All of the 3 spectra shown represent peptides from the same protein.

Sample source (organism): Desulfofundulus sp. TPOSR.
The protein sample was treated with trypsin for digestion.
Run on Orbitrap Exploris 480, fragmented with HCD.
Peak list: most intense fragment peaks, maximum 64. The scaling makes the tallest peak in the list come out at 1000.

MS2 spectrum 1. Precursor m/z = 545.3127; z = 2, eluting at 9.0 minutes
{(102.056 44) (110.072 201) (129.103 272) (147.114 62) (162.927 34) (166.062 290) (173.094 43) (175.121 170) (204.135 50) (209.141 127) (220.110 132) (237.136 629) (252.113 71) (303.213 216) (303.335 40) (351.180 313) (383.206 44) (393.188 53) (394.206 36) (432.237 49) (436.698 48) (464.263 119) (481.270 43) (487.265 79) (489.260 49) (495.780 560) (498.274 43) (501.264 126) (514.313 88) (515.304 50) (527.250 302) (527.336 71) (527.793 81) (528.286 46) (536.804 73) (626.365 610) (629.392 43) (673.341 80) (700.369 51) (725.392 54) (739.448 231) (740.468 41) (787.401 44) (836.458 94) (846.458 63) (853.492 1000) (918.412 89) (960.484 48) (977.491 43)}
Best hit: VHNLPERPK [0.99]
Fragment ions: 853.492 (y7+); 237.136 (b2+); 626.365 (y5+); 495.780 (y8++); 351.180 (b3+); 129.103 (y1-H2O+); 739.448 (y6+); 110.072 (Imm-H); 209.141 (a2+); 464.263 (b4+); 836.458 (y7-NH3+); 487.265 (y8-NH3++); 536.804 (precursor-NH3++); 252.113 (int HN); 846.458 (b7+); 147.114 (y1+); 383.206 (int PER); 102.056 (Imm-E)

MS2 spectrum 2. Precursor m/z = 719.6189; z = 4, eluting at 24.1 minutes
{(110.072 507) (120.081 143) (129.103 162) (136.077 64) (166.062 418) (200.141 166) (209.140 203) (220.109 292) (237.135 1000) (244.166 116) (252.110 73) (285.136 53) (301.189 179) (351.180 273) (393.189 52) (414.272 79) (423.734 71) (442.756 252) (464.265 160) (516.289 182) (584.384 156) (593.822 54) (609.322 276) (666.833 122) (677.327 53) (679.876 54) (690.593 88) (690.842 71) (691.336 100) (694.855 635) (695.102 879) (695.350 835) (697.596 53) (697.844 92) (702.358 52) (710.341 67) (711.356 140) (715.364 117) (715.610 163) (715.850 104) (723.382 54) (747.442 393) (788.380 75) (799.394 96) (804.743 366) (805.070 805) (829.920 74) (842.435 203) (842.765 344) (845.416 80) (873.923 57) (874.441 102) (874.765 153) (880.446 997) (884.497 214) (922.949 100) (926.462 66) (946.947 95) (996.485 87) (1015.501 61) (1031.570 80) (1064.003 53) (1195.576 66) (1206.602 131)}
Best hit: VHNLPERPKDIEDDGEFHYAVLGPK [0.99]
Fragment ions: 237.135 (b2+); 880.446 (y23+++); 695.102 (y24++++ M+1); 695.350 (y24++++ M+2); 805.070 (y21+++ M+1); 694.855 (y24++++); 110.072 (Imm-H); 747.442 (y7+); 804.743 (y21+++); 842.765 (y22+++ M+1); 609.322 (y11++); 351.180 (b3+); 442.756 (y8++); 884.497 (y8+); 209.140 (a2+); 842.435 (y22+++); 516.289 (y9++); 301.189 (y3+); 715.610 (precursor-NH3++++ M+1); 129.103 (y1-H2O+); 464.265 (b4+); 584.384 (y6+); 120.081 (Imm-F); 1206.602 (y21++); 666.833 (y12++); 715.364 (precursor-NH3++++); 244.166 (y2+); 922.949 (b16++); 996.485 (b17++); 1031.570 (y9+); 845.416 (y15++); 414.272 (y4+); 788.380 (b20+++); 829.920 (b14++); 252.110 (int HN); 423.734 (b7++); 710.341 (b18+++); 136.077 (Imm-Y); 1015.501 (y18++); 593.822 (b10++); 723.382 (int PERPKD); 677.327 (y18+++); 285.136 (int FH)

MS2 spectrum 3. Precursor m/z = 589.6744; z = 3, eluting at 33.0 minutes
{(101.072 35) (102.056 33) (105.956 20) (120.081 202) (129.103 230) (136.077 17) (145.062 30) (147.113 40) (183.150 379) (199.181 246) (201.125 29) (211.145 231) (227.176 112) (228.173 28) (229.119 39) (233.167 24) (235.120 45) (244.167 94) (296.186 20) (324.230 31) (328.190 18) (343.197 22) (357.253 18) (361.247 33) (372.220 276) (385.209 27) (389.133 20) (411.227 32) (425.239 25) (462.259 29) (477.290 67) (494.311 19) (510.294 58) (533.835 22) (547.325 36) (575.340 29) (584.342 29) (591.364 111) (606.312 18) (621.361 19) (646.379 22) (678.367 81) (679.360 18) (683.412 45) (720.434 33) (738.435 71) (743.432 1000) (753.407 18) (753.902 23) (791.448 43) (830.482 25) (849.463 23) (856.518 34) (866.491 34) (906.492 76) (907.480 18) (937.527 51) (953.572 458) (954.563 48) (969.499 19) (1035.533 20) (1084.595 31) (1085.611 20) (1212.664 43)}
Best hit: VKDLVGAFAQFPHLPK [0.99]
Fragment ions: 211.145 (b2-NH3+); 129.103 (y1-H2O+); 120.081 (Imm-F); 591.364 (y5+); 244.167 (y2+); 738.435 (y6+); 477.290 (y4-NH3+); 937.527 (y8+); 683.412 (b7+); 1212.664 (y11+); 147.113 (y1+); 101.072 (Imm-Q); 866.491 (y7+); 1084.595 (y9+); 228.173 (b2+); 385.209 (int DLVG); 830.482 (b8+); 425.239 (y7-NH3++); 849.463 (y7-NH3+); 753.902 (b14-NH3++); 343.197 (b3+); 296.186 (y5++); 494.311 (y4+); 753.407 (b14-H2O++); 357.253 (y3+); 328.190 (int DLV)
Likely co-fragmented peptide: ILPIPAIEVSK, charge 2, m/z 590.37; its peaks: 227.176 (b2+); 324.230 (b3+); 462.259 (y4+); 575.340 (y5+); 646.379 (y6+); 743.432 (y7+); 856.518 (y8+); 953.572 (y9+)

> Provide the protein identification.
DUF499 domain-containing protein (GFC01_12375, A0A6N7ISI3, Desulfofundulus thermobenzoicus).

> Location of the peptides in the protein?
VHNLPERPK (579-587), VHNLPERPKDIEDDGEFHYAVLGPK (579-603), VKDLVGAFAQFPHLPK (761-776).

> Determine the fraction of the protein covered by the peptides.
That is 41 of 1104 residues, so 4%.